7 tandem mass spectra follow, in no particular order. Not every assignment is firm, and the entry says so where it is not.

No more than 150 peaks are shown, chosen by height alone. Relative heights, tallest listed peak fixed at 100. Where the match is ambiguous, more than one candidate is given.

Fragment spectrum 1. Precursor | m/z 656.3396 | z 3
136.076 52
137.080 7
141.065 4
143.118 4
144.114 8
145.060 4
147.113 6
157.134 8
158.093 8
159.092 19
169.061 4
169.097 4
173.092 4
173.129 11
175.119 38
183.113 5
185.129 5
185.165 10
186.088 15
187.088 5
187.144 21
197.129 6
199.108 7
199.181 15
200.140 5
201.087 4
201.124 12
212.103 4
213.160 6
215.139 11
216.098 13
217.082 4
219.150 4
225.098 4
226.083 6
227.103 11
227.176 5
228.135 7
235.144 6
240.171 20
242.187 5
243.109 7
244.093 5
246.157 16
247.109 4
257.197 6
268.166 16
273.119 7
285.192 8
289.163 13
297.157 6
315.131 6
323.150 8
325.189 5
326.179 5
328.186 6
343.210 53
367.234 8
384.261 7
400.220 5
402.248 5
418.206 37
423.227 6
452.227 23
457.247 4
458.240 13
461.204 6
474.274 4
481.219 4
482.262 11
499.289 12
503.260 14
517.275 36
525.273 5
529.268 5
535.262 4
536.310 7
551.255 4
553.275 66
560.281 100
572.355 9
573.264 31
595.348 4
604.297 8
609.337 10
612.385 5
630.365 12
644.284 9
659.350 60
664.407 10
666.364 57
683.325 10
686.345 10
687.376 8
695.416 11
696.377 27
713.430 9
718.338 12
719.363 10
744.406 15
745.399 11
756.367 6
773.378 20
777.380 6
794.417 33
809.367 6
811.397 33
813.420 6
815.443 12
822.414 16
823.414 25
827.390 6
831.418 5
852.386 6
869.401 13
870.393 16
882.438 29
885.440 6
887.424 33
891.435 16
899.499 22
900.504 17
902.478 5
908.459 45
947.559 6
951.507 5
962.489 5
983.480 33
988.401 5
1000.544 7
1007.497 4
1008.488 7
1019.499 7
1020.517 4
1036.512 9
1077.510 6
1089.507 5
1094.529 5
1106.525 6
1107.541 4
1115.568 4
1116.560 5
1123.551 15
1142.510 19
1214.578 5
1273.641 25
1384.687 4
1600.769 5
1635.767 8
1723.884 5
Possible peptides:
1. K(carb)LVDITMSQNQLTYNR | 0.60
2. (carb)-KLVDITMSQNQLTYNR | 0.15
3. (carb)-KLVDITMSQNQITYNR | 0.15
Observed mass: 1965.997 Da
Fragment annotation (best match):
- 553.275: y4
- 666.364: y5
- 136.076: imm(Y)
- 908.459: y7
- 175.119: y1
- 794.417: y6
- 452.227: y3
- 268.166: b2-NH3
- 891.435: y7-NH3
- 1123.551: y9
- 289.163: y2
- 499.289: b4
- 695.416: b6-H2O
- 482.262: b4-NH3
- 1036.512: y8
- 285.192: b2
- 367.234: b3-NH3
- 158.093: y1-NH3
- 144.114: a1
- 137.080: imm(Y) iso1
- 384.261: b3
- 1019.499: y8-NH3
- 1106.525: y9-NH3
- 328.186: int. LVD
- 257.197: a2
- 831.418: b14-NH3++
- 535.262: y4-H2O
- 595.348: b5-NH3
- 457.247: b8-H2O++

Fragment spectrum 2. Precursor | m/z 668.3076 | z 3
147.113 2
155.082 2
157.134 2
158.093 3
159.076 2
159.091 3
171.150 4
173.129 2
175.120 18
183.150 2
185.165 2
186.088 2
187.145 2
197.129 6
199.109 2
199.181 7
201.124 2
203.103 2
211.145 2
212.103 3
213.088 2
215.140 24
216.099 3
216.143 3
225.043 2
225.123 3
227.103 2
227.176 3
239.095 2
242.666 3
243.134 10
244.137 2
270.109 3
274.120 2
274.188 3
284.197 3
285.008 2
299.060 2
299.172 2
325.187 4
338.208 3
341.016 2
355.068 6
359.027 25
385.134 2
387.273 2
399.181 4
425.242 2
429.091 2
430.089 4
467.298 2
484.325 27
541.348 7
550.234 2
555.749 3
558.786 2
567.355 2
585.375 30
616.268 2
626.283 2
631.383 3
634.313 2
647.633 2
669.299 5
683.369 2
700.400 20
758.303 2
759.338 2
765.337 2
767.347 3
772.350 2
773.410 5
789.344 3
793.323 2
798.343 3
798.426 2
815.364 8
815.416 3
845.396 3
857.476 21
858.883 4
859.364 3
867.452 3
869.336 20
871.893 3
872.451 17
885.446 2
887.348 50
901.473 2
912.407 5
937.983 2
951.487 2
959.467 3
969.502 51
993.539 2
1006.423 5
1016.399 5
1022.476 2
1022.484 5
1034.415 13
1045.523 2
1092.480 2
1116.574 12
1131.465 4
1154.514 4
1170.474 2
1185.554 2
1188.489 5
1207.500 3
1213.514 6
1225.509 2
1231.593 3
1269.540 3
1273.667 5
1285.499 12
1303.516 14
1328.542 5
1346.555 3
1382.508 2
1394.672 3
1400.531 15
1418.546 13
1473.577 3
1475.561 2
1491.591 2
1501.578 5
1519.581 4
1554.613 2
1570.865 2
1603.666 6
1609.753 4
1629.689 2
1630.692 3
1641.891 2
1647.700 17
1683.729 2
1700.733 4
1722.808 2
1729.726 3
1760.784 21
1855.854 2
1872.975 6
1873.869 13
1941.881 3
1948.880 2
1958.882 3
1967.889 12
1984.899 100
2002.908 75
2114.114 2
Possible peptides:
1. ELLSQYDFPGDDTPIVR + a calcium ion in place of two protons (+37.947 Da) (site open) | 0.90
Observed mass: 2001.901 Da
Fragment annotation:
- 2002.908: precursor
- 969.502: y9
- 887.348: b7
- 585.375: y5
- 484.325: y4
- 215.140: a2
- 1760.784: y15
- 700.400: y6
- 869.336: b7-H2O
- 175.120: y1
- 872.451: y8
- 1647.700: y14
- 1400.531: b12-H2O
- 1303.516: b11
- 1418.546: b12
- 1873.869: y16
- 1034.415: b8
- 1285.499: b11-H2O
- 1116.574: y10
- 243.134: b2
- 199.181: int. LL-CO
- 1501.578: b13-H2O
- 1006.423: a8
- 1188.489: b10
- 1016.399: b8-H2O
- 1131.465: b9
- 1519.581: b13
- 871.893: y15-H2O++
- 227.176: int. LL
- 1269.540: y11
- 242.666: y4++
- 216.099: int. SQ
- 1729.726: b15
- 270.109: int. PGD
- 225.123: b2-H2O
- 1630.692: y14-H2O iso1
- 158.093: y1-NH3
- 274.188: y2
- 338.208: b3-H2O
- 216.143: a2 iso1
- 385.134: int. PGDD
- 201.124: int. LS
- 683.369: y6-NH3
- 183.150: int. PI-CO
- 211.145: int. PI
- 1855.854: y16-H2O
- 951.487: y9-H2O
- 1491.591: a13
- 467.298: y4-NH3
- 425.242: b4-H2O
- 387.273: y3
- 173.129: int. LS-CO
- 155.082: int. PG
- 199.109: int. TP
- 1170.474: b10-H2O
- 1629.689: y14-H2O
- 244.137: b2 iso1
- 558.786: y10++

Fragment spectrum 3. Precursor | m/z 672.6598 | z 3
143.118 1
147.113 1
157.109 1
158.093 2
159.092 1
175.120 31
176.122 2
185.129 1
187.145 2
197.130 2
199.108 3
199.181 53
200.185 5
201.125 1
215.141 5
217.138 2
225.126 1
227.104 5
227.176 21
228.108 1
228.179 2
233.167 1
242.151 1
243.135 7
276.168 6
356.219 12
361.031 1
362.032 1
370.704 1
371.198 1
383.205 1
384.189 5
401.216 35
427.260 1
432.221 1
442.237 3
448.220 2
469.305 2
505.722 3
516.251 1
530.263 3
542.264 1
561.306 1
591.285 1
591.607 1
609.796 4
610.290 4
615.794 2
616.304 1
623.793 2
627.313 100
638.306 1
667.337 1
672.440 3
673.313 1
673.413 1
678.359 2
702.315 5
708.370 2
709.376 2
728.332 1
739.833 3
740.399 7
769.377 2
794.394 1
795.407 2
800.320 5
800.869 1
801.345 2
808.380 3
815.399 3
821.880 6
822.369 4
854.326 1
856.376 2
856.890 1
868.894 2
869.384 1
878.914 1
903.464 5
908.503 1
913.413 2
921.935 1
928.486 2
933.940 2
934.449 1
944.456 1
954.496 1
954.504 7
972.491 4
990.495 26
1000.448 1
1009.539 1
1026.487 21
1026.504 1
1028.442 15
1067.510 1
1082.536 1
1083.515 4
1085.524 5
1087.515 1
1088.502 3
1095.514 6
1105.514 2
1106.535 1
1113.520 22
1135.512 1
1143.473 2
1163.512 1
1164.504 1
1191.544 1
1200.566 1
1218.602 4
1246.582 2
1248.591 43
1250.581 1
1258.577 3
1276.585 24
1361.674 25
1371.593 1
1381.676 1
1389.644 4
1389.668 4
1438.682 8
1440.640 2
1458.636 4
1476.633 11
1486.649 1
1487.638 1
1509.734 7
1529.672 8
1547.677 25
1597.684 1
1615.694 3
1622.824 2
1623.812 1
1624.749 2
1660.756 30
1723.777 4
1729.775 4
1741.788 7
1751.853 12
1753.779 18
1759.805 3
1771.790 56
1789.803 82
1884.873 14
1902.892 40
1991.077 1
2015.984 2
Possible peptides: unassigned
Observed mass: 2014.958 Da

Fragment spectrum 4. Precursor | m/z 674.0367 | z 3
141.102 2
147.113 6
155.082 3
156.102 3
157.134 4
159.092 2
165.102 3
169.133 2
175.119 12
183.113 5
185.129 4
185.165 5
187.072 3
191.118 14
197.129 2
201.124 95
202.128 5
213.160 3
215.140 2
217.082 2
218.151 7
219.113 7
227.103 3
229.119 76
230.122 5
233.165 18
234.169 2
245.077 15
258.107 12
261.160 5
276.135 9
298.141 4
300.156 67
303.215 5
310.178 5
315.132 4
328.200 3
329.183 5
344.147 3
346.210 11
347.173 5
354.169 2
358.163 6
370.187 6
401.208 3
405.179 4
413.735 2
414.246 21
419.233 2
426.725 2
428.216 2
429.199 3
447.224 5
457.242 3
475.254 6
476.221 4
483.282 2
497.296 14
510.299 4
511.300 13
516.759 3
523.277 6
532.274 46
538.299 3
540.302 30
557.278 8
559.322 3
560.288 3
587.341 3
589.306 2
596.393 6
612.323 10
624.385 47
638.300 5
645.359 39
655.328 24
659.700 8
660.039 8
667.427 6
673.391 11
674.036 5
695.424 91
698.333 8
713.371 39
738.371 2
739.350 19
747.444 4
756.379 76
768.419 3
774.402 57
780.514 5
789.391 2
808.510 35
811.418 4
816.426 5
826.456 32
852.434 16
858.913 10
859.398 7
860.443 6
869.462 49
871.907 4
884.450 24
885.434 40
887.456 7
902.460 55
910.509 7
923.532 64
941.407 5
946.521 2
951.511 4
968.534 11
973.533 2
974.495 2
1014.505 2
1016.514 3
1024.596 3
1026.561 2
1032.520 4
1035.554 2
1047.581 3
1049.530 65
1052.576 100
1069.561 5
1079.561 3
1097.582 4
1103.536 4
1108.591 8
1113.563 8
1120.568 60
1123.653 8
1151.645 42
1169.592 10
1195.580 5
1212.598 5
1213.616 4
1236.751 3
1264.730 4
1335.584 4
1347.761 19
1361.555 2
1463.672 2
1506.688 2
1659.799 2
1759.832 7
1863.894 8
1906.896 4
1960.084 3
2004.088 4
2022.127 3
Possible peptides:
1. RGSLPIALDEVITDGHK(carb)R | 0.85
PTMs: carbamylation on K17 | Calculated mass: 2019.0861 Da | Observed mass: 2019.088 Da | Residues whose order the peaks leave open: R1-L4, H16-K17
Fragment annotation:
- 1052.576: b10
- 695.424: b7
- 756.379: y6
- 300.156: int. ALD
- 923.532: b9
- 869.462: y7
- 624.385: b6
- 1151.645: b11
- 808.510: b8
- 540.302: y4
- 655.328: y5
- 414.246: b4
- 739.350: y6-NH3
- 1347.761: b13-H2O
- 852.434: y7-NH3
- 511.300: b5
- 175.119: y1
- 968.534: y8
- 1123.653: a11
- 667.427: a7
- 523.277: y4-NH3
- 358.163: int. LDE
- 596.393: a6
- 674.036: precursor+++
- 780.514: a8
- 1212.598: y10
- 638.300: y5-NH3
- 1195.580: y10-NH3
- 951.511: y8-NH3
- 1264.730: b12
- 1097.582: y9
- 1079.561: y9-H2O
- 429.199: int. ALDE
- 344.147: int. DEV
- 165.102: y2-NH3++
- 483.282: y3
- 738.371: y6-H2O
- 1035.554: b10-NH3
- 426.725: y7-NH3++

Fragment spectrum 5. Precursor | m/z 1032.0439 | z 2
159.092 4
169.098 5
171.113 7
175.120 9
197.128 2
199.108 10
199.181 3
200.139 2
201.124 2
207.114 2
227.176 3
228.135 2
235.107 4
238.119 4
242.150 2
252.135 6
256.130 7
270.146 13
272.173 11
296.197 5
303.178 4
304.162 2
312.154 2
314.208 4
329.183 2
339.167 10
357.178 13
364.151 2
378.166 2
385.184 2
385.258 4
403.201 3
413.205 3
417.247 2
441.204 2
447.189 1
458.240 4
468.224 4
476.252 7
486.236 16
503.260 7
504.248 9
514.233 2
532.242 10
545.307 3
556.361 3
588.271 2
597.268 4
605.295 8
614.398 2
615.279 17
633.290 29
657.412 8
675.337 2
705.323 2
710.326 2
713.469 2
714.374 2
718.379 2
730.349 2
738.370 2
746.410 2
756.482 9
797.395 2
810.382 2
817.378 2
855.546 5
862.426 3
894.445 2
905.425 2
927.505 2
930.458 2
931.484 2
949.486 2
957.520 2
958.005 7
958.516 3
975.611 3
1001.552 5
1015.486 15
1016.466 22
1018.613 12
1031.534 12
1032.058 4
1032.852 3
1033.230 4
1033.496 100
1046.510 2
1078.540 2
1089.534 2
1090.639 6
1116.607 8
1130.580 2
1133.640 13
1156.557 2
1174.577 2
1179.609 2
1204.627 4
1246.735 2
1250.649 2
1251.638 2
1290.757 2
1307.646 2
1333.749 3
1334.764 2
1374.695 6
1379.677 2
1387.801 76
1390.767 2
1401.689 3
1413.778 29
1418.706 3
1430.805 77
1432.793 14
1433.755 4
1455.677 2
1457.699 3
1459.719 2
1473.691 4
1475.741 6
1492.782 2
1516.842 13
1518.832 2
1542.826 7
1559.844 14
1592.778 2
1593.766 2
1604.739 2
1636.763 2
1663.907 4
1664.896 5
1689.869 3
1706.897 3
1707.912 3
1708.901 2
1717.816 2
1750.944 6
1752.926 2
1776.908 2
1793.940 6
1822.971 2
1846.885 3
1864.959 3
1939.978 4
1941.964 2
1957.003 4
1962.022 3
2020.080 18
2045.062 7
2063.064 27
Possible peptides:
1. TPASFEPSIDYVVTK(carb)IPR | 0.90
PTMs: carbamylation on K15 | Calculated mass: 2062.0735 Da | From protein: Carbamoyl phosphate synthase large chain (carB, A0AB37VDU7) | Protein's organism: Enterobacter cloacae | Observed mass: 2062.073 Da | Residues whose order the peaks leave open: none
Fragment annotation:
- 1430.805: y12
- 633.290: b6
- 1413.778: y12-NH3
- 615.279: b6-H2O
- 486.236: b5-H2O
- 1559.844: y13
- 357.178: b4
- 1133.640: y9
- 270.146: b3
- 1018.613: y8
- 272.173: y2
- 199.108: b2
- 532.242: int. PASFE
- 339.167: b4-H2O
- 175.120: y1
- 504.248: b5
- 756.482: y6
- 1116.607: y9-NH3
- 657.412: y5
- 605.295: a6
- 256.130: int. PAS
- 171.113: a2
- 476.252: a5
- 1542.826: y13-NH3
- 1793.940: y15
- 252.135: b3-H2O
- 855.546: y7
- 169.098: int. PA
- 385.258: y3
- 235.107: int. SF
- 238.119: int. PAS-H2O
- 413.205: int. PSID
- 1707.912: y14 iso1
- 1864.959: y16
- 1689.869: y14-NH3
- 1706.897: y14
- 403.201: int. PASF
- 1333.749: y11
- 1962.022: y17
- 556.361: y4
- 675.337: int. PSIDYV
- 1776.908: y15-NH3
- 1246.735: y10
- 201.124: int. SI
- 207.114: int. SF-CO
- 364.151: int. SFE
- 329.183: a4
- 730.349: b7
- 930.458: b9
- 378.166: int. DYV
- 817.378: b8
- 242.150: a3

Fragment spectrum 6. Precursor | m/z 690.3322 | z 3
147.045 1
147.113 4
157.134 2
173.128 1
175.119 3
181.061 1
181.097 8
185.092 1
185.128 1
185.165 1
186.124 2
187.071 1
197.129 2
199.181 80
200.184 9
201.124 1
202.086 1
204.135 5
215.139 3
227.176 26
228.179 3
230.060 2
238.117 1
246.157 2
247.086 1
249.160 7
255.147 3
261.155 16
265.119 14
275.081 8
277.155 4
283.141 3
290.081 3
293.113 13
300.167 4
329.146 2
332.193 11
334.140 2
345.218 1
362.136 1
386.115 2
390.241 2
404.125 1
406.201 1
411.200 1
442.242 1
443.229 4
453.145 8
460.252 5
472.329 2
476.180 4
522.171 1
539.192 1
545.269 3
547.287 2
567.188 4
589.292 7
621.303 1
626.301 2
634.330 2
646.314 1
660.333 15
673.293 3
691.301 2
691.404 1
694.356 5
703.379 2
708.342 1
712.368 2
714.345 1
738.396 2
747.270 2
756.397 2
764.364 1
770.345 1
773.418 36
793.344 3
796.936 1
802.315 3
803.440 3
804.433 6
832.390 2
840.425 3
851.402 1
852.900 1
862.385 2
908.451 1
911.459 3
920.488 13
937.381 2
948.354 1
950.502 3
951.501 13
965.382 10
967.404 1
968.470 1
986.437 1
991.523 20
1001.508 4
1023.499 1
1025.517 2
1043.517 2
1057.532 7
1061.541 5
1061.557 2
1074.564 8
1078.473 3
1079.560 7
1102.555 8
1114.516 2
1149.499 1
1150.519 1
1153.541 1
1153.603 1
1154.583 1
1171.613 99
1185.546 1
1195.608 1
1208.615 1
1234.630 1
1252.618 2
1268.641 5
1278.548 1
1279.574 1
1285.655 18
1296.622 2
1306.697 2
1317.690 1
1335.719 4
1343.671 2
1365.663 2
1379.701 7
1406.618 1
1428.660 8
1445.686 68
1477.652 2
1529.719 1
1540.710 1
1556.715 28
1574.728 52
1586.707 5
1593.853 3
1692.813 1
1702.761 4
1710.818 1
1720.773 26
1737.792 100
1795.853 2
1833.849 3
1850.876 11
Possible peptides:
1. LLYEC(cam)NPM(cam)AFLAEQAGGK | 0.65
2. LLYE(cam)C(cam)NPMAFLAEQAGGK | 0.05
The doubt is over which residue is modified.
Observed mass: 2067.975 Da
Fragment annotation (best match):
- 1737.792: b14
- 199.181: a2
- 773.418: y8
- 227.176: b2
- 1720.773: b14-NH3
- 991.523: y10
- 261.155: y3
- 660.333: y7
- 265.119: int. YE-CO
- 293.113: int. YE
- 920.488: y9
- 332.193: y4
- 200.184: a2 iso1
- 275.081: int. C(cam)N
- 453.145: int. YEC(cam)
- 589.292: y6
- 249.160: int. LY-CO
- 460.252: y5
- 204.135: y2
- 147.113: y1
- 567.188: int. YEC(cam)N
- 443.229: y5-NH3
- 277.155: int. LY
- 228.179: b2 iso1
- 1078.473: b8
- 290.081: int. EC(cam)
- 186.124: y2-H2O
- 157.134: int. LA-CO
- 329.146: int. AEQ
- 390.241: b3
- 756.397: y8-NH3
- 386.115: int. EC(cam)N-H2O
- 404.125: int. EC(cam)N
- 247.086: int. C(cam)N-CO
- 1149.499: b9
- 185.128: int. LA
- 406.201: int. LYE

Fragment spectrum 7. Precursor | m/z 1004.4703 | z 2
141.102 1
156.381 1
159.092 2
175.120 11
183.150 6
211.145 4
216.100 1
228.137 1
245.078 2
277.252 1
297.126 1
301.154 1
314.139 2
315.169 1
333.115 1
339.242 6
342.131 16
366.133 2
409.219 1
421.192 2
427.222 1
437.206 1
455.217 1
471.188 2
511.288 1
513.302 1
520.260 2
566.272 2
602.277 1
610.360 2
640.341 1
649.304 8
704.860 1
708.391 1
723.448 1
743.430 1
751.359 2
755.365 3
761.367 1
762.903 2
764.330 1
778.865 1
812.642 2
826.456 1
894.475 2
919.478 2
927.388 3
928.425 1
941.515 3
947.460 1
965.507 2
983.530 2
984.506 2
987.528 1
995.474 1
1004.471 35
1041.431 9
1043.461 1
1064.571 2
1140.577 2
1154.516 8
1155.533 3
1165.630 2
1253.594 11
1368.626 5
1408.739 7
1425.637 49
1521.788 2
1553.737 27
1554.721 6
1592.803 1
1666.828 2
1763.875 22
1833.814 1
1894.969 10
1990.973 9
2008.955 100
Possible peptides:
1. (fo)-SEPIKGDVLNYDEVMDR | 0.70
2. S(fo)EPIKGDVLNYDEVMDR | 0.15
The doubt is over which residue is modified.
Observed mass: 2006.926 Da
Fragment annotation (best match):
- 1425.637: y12
- 1004.471: precursor++
- 1553.737: y13
- 1763.875: y15
- 342.131: b3
- 1253.594: y10
- 175.120: y1
- 1041.431: y8
- 1154.516: y9
- 649.304: y5
- 183.150: int. PI-CO
- 339.242: int. PIK
- 1368.626: y11
- 211.145: int. PI
- 755.365: b7
- 927.388: y7
- 421.192: y3
- 610.360: int. PIKGDV
- 314.139: a3
- 520.260: y4
- 245.078: b2
- 1666.828: y14
- 427.222: a4
- 437.206: b4-H2O
- 1833.814: b16
- 301.154: int. KGD
- 995.474: precursor-H2O++
- 455.217: b4
- 764.330: y6
- 228.137: int. LN
- 511.288: int. PIKGD
- 640.341: b6

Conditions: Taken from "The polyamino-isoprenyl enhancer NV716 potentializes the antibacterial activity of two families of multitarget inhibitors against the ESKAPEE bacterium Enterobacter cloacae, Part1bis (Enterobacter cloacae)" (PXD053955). The sample was obtained from Enterobacter cloacae. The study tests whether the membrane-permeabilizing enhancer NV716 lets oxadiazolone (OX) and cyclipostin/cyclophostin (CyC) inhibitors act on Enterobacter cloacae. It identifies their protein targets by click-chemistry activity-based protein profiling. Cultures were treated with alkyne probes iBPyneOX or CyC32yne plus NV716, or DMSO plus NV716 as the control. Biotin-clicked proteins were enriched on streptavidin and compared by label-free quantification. Digestion protease: trypsin. Spectra from Q Exactive Plus. Fragments with a clear isotope pattern were recalculated as singly charged ions.